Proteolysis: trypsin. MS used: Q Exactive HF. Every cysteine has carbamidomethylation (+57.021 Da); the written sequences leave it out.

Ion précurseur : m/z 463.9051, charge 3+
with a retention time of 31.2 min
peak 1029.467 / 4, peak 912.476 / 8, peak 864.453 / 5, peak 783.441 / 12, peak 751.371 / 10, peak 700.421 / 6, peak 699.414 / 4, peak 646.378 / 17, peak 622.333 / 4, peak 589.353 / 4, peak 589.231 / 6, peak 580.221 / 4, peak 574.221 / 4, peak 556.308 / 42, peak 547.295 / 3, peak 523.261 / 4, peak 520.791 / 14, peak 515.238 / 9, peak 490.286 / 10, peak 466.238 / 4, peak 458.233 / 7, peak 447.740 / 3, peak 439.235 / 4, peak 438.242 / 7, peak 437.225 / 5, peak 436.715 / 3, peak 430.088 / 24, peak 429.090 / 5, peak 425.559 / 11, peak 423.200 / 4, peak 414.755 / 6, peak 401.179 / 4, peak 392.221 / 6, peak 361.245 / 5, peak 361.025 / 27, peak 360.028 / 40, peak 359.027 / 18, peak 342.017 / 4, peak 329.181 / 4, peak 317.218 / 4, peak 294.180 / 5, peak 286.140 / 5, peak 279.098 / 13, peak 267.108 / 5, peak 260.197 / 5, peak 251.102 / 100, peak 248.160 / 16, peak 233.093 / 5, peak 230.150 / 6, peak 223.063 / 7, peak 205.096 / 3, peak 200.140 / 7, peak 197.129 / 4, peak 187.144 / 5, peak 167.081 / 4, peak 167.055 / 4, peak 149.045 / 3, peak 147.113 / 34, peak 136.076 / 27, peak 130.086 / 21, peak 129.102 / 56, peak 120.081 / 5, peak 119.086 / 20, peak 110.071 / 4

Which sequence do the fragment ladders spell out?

Precursor m/z = 463.9051, charge = 3+, neutral mass = 1388.693 Da.

y series, C-terminal residue first, counted from water plus a proton (19.018):
y1 147.113: +128.095 = K
y2 248.160: +101.047 = T
y3 361.245: +113.085 = L/I
y4 490.286: +129.041 = E
y5 589.353: +99.067 = V
y6 646.378: +57.025 = G
y7 783.441: +137.063 = H
y8 912.476: +129.035 = E
Step from the final y ion to the whole peptide (MH+): 477.22 = a gap (residues unknown)

b ladder, read from the N-terminal end, beginning with a proton (1.007):
b2 279.098: +278.091 = a gap consistent with D + Y, or F + M, or M + M(+15.99)
b(n) 1029.467: +750.369 = a gap (residues unknown)
(MH+ - H2O) less the final b ion: 342.22 = a gap (residues unknown)

The complement of y 912.476 lies 199.13 from b 279.098: a gap consistent with A + K

The steps fix [278.091 Da][199.13 Da]EHGVELTK, where a mass stands for residues that they leave open. Leu and Ile weigh the same, so both are written L.

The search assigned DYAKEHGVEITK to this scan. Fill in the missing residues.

278.091: DY, 278.090 by calculation
199.13: AK, 199.132 by calculation
The peptide's calculated mass is 1388.694 Da.

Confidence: confident
Fragment assignments:
| m/z | ion |
|---|---|
| 110.071 | immonium H |
| 129.102 | y_1-H2O |
| 130.086 | y_1-NH3 |
| 136.076 | immonium Y |
| 147.113 | y_1 |
| 200.140 | internal AK |
| 230.150 | y_2-H2O |
| 248.160 | y_2 |
| 251.102 | a_2 |
| 267.108 | internal EH |
| 279.098 | b_2 |
| 286.140 | internal GVE |
| 329.181 | internal AKE |
| 361.245 | y_3 |
| 392.221 | y_7^2+ |
| 401.179 | b_7^2+ |
| 423.200 | internal EHGV |
| 425.559 | y_11^3+ |
| 447.740 | y_8-H2O^2+ |
| 458.233 | parent-NH3^3+ |
| 466.238 | internal AKEH |
| 490.286 | y_4 |
| 515.238 | b_9^2+ |
| 520.791 | y_9^2+ |
| 547.295 | y_10-H2O^2+ |
| 556.308 | y_10^2+ |
| 589.353 | y_5 |
| 646.378 | y_6 |
| 783.441 | y_7 |
| 912.476 | y_8 |
| 1029.467 | b_9 |